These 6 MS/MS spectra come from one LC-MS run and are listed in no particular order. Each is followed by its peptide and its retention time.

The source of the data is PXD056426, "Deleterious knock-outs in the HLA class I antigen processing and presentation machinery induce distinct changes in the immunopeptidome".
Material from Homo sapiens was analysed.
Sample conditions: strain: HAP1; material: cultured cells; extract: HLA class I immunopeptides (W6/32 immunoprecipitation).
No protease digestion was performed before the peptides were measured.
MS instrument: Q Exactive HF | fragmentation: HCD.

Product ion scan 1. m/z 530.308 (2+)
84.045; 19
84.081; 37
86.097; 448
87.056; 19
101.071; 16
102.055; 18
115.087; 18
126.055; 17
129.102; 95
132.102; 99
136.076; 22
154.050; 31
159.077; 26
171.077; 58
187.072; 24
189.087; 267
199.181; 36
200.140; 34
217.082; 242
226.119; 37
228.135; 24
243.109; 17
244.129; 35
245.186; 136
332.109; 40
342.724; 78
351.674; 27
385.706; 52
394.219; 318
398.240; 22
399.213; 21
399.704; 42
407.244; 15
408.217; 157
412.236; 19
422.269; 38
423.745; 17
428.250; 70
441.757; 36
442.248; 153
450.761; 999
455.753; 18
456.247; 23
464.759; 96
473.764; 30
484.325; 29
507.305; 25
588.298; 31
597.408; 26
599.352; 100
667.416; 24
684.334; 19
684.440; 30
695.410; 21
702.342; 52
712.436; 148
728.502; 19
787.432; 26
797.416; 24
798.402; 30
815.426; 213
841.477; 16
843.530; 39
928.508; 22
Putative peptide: SEDKKNIIL
Reliability: 99%
Could also be: none in contention
Peaks accounted for: 84.045 -> E-H2O immonium | 84.081 -> K-NH3 immonium | 86.097 -> L/I immonium | 87.056 -> N immonium | 102.055 -> E immonium | 132.102 -> y1 | 189.087 -> a2 | 200.140 -> internal NI-CO | 217.082 -> b2 | 228.135 -> internal NI | 244.129 -> internal DK | 245.186 -> y2 | 332.109 -> b3 | 351.674 -> b6++ | 399.213 -> b7-H2O++ | 399.704 -> b7-NH3++ | 408.217 -> b7++ | 422.269 -> y7++ | 455.753 -> b8-H2O++ | 456.247 -> b8-NH3++ | 464.759 -> b8++ | 484.325 -> internal KKNI | 588.298 -> b5 | 684.334 -> b6-H2O | 702.342 -> b6 | 728.502 -> y6 | 787.432 -> a7 | 797.416 -> b7-H2O | 798.402 -> b7-NH3 | 815.426 -> b7 | 843.530 -> y7 | 928.508 -> b8
Retention time: 50.7 min

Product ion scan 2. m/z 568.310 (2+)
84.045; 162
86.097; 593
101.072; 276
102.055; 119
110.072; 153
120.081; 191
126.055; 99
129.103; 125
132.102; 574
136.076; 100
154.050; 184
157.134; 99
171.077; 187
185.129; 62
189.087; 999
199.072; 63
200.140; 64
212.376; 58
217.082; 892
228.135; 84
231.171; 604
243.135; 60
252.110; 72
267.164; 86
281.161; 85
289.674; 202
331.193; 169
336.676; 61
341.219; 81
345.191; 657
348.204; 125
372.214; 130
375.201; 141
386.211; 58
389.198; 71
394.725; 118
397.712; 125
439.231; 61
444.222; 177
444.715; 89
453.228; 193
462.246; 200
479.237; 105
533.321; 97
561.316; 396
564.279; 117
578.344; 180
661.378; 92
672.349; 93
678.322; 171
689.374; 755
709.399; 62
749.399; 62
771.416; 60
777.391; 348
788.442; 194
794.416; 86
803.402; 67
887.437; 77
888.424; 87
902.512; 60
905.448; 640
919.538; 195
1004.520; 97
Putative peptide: SEPLHNVQVL
Reliability: 99%
Could also be: none in contention
Peaks accounted for: 84.045 -> E-H2O immonium | 86.097 -> L/I immonium | 101.072 -> Q immonium | 102.055 -> E immonium | 110.072 -> H immonium | 132.102 -> y1 | 189.087 -> a2 | 199.072 -> b2-H2O | 200.140 -> internal VQ-CO | 217.082 -> b2 | 228.135 -> internal VQ | 231.171 -> y2 | 252.110 -> internal HN | 341.219 -> y3-H2O | 348.204 -> internal PLH | 389.198 -> b7++ | 444.222 -> b8-H2O++ | 444.715 -> b8-NH3++ | 453.228 -> b8++ | 462.246 -> internal PLHN | 479.237 -> internal HNVQ | 561.316 -> internal PLHNV | 564.279 -> b5 | 678.322 -> b6 | 689.374 -> internal PLHNVQ | 709.399 -> y6 | 749.399 -> a7 | 777.391 -> b7 | 887.437 -> b8-H2O | 888.424 -> b8-NH3 | 902.512 -> y8-NH3 | 905.448 -> b8 | 919.538 -> y8 | 1004.520 -> b9
Retention time: 74.8 min

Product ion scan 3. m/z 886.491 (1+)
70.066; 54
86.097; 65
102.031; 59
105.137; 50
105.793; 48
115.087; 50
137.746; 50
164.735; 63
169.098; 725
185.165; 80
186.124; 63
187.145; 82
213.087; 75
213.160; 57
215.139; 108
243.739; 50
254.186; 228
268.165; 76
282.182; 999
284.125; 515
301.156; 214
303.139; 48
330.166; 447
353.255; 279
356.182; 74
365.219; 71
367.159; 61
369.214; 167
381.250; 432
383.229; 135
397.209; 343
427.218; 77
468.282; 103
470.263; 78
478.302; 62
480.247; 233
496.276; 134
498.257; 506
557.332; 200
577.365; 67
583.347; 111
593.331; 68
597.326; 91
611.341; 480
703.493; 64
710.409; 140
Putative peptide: TLDPAIVSA
Reliability: 99%
Could also be: none in contention
Peaks accounted for: 70.066 -> P immonium | 86.097 -> L/I immonium | 187.145 -> a2 | 215.139 -> b2 | 282.182 -> internal PAI | 284.125 -> internal DPA | 330.166 -> b3 | 381.250 -> internal PAIV | 397.209 -> internal LDPA | 427.218 -> b4 | 468.282 -> internal PAIVS | 470.263 -> a5 | 480.247 -> b5-H2O | 498.257 -> b5 | 557.332 -> y6 | 583.347 -> a6 | 593.331 -> b6-H2O | 611.341 -> b6 | 710.409 -> b7
Retention time: 83.7 min

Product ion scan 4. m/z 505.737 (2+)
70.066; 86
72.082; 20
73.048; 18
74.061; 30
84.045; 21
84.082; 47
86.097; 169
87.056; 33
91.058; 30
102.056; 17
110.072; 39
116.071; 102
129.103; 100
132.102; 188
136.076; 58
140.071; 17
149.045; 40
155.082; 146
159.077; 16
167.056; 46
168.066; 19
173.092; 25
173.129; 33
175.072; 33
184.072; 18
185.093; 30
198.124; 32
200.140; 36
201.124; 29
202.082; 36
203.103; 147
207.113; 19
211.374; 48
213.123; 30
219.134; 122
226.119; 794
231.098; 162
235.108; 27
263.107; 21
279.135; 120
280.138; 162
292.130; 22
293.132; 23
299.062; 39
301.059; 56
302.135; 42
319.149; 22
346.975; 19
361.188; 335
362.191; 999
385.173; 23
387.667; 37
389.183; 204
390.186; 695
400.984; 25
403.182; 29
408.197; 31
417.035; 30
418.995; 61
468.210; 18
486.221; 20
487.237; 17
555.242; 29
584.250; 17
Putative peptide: TEATTSNSSL
Reliability: 99%
Could also be: none in contention
Peaks accounted for: 74.061 -> a1 | 84.045 -> E-H2O immonium | 86.097 -> L/I immonium | 87.056 -> N immonium | 102.056 -> E immonium | 132.102 -> y1 | 201.124 -> y2-H2O | 203.103 -> a2 | 219.134 -> y2 | 231.098 -> b2 | 302.135 -> b3 | 385.173 -> b4-H2O | 403.182 -> b4 | 486.221 -> b5-H2O
Retention time: 36.8 min

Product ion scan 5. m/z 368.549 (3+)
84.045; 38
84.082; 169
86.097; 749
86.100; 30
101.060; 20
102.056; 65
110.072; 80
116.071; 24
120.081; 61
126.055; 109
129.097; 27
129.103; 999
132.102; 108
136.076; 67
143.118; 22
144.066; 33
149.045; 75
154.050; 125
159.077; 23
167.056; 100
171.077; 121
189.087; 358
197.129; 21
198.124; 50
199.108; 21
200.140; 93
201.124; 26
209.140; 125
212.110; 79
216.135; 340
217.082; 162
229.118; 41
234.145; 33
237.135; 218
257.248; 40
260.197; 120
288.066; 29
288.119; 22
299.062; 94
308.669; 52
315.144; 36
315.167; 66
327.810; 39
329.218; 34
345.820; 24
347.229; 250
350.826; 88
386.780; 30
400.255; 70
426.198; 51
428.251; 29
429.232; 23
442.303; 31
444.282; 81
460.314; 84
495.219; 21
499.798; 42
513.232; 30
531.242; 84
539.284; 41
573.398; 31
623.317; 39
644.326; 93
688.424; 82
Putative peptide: SEAKDLISKL
Reliability: 99%
Could also be: none in contention
Peaks accounted for: 84.045 -> E-H2O immonium | 84.082 -> K-NH3 immonium | 86.097 -> L/I immonium | 102.056 -> E immonium | 132.102 -> y1 | 189.087 -> a2 | 217.082 -> b2 | 260.197 -> y2 | 288.119 -> b3 | 315.167 -> internal AKD | 329.218 -> y3-H2O | 347.229 -> y3 | 400.255 -> y7-NH3++ | 428.251 -> internal AKDL | 429.232 -> internal DLIS | 442.303 -> y4-H2O | 444.282 -> y8++ | 460.314 -> y4 | 499.798 -> y9-H2O++ | 513.232 -> b5-H2O | 531.242 -> b5 | 573.398 -> y5 | 644.326 -> b6 | 688.424 -> y6
Retention time: 71.2 min

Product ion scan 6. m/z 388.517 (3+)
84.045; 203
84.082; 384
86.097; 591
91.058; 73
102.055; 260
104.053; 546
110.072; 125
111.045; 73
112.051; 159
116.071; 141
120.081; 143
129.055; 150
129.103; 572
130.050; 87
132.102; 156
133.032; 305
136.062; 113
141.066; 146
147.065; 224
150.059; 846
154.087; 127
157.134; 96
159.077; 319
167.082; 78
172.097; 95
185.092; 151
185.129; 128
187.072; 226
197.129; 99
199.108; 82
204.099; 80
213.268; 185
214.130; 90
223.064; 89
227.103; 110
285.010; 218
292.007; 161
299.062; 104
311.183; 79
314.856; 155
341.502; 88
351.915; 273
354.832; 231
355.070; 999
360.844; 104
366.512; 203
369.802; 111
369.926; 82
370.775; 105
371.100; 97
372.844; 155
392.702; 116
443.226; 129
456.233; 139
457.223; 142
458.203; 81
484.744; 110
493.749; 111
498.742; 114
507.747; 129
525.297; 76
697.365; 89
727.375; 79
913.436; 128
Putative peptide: GEKRPESETM
Reliability: 99%
Could also be: none in contention
Peaks accounted for: 84.045 -> E-H2O immonium | 84.082 -> K-NH3 immonium | 102.055 -> E immonium | 104.053 -> M immonium | 150.059 -> y1 | 159.077 -> a2 | 187.072 -> b2 | 392.702 -> b7++ | 457.223 -> b8++ | 498.742 -> b9-H2O++ | 507.747 -> b9++ | 697.365 -> b6 | 913.436 -> b8
Retention time: 19.6 min